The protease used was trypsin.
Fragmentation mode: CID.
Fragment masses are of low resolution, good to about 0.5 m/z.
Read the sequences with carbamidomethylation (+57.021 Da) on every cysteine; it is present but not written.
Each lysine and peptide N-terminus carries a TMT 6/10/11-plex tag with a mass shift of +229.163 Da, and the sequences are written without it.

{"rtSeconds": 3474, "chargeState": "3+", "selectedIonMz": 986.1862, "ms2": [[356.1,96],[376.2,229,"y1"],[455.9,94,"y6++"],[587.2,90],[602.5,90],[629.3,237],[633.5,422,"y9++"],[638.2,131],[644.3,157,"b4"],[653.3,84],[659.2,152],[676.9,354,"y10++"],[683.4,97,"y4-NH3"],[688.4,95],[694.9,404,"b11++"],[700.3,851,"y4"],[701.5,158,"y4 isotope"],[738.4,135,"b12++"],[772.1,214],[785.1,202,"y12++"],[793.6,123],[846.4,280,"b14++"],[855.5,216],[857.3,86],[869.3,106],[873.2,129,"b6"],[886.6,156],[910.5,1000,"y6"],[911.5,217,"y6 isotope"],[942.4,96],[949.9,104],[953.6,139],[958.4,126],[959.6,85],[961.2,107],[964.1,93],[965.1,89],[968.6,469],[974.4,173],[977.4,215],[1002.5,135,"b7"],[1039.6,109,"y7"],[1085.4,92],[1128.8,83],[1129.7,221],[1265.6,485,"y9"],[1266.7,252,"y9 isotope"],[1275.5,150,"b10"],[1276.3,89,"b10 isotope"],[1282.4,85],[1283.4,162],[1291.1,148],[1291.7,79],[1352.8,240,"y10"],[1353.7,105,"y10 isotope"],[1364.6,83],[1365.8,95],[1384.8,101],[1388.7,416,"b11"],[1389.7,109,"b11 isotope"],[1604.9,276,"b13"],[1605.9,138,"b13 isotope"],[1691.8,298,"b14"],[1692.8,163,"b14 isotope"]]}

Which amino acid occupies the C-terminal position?
Lysine, K.

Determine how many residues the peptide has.
Residue count: 23.

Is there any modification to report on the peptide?
No, there is none to report.

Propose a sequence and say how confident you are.
* ETAIQTEDSAISESPEEPLPNLK	99%

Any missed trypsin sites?
It has none.